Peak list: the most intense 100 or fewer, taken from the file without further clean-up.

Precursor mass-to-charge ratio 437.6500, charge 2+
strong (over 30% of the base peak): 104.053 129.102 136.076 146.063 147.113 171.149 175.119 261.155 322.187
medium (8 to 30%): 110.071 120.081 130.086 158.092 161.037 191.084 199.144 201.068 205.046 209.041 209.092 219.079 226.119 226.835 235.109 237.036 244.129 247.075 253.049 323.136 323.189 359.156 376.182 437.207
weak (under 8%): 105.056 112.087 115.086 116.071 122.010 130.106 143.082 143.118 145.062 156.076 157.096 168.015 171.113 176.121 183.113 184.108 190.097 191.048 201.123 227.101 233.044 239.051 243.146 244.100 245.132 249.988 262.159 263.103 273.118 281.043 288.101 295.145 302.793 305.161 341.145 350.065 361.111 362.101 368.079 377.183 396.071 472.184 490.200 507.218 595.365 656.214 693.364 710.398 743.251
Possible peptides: {"MSC(+45.99)MDNK": 0.99}
Molecular formula: C31H55N9O12S4
Monoisotopic mass: 873.2853 Da
Bond coverage: 6 of 6
From protein: Filamin-A (FLNA, P21333)
Position in protein: 1400-1406
Neutral mass: 873.285 Da
Order not fixed by the main ion series: none
Fragment annotation: 147.113 y1+, 261.155 y2+, 376.182 y3+, 507.218 y4+, 656.214 y5+, 743.251 y6+, 219.079 b2+, 368.079 b3+, 129.102 y1-H2O+, 130.086 y1-NH3+, 243.146 y2-H2O+, 244.129 y2-NH3+, 359.156 y3-NH3+, 490.200 y4-NH3+, 201.068 b2-H2O+, 350.065 b3-H2O+, 191.084 a2+, 396.071 int C(+45.99)MD, 104.053 imm. M, 105.056 imm. M 13C, 130.106 y1-H2O+ 13C, 245.132 y2-NH3+ 13C, 262.159 y2+ 13C, 377.183 y3+ 13C

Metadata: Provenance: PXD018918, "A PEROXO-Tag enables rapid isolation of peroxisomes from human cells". The sample originates from Homo sapiens. Sample conditions: strain: HEK293T; material: whole-cell lysate; extract: none (whole-cell digest); pool: Control-PEROXO and HA-PEROXO cells combined, high pH fractionated. Digestion: trypsin. Spectra were acquired on Q Exactive HF-X.